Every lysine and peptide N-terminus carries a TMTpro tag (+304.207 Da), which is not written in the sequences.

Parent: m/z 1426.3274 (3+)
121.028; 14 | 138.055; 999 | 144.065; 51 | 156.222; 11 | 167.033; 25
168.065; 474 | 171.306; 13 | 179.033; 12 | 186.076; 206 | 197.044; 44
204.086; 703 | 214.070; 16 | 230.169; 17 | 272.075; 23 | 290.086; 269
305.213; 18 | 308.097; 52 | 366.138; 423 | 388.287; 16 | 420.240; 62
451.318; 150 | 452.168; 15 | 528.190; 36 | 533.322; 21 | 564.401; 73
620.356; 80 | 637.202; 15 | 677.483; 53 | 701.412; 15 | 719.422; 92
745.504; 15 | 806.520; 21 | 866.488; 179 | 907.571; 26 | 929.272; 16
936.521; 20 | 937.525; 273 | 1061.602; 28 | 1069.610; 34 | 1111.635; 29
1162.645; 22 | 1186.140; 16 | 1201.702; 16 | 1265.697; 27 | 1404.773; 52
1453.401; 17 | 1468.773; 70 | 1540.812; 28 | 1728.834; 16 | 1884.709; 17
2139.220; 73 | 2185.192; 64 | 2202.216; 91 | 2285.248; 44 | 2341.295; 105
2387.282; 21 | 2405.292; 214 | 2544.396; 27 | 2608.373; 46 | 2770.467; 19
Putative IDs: {"DLSVFAPN(HexNAc4Hex4NeuGc2)M(ox)TEIIK": "90%"}
Chemical formula: C165[13C]14H292N24[15N]4O87S | Theoretical neutral mass: 4275.9357 Da | Backbone bonds with an ion: 11 of 13 | Organism: Mus musculus | Measured neutral mass: 4275.960 Da
Fragment matches: 138.06 (HexNAc fragment oxonium); 144.07 (HexNAc fragment oxonium); 168.07 (HexNAc-2H2O oxonium); 186.08 (HexNAc-H2O oxonium); 204.09 (HexNAc oxonium); 290.09 (NeuGc-H2O oxonium); 305.21 (cleaved tag); 308.10 (NeuGc oxonium); 366.14 (HexHexNAc oxonium); 420.24 (b1); 451.32 (y1); 528.19 (Hex2HexNAc oxonium); 533.32 (b2); 564.40 (y2); 620.36 (b3); 677.48 (y3); 701.41 (b4-18); 719.42 (b4); 806.52 (y4); 866.49 (b5); 907.57 (y5); 937.53 (b6); 1201.70 (y8-64); 1265.70 (y8); 2202.22 (Y0); 2405.29 (Y1); 2608.37 (Y2)

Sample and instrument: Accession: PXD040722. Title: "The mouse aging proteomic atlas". organism=Mus musculus. Recorded for this sample: strain: C57BL/6J; genotype: wild type; mixed in run: ages 6, 15, 24 and 30 months. Peptides were generated by digestion with trypsin. These spectra were measured on Orbitrap Fusion Lumos.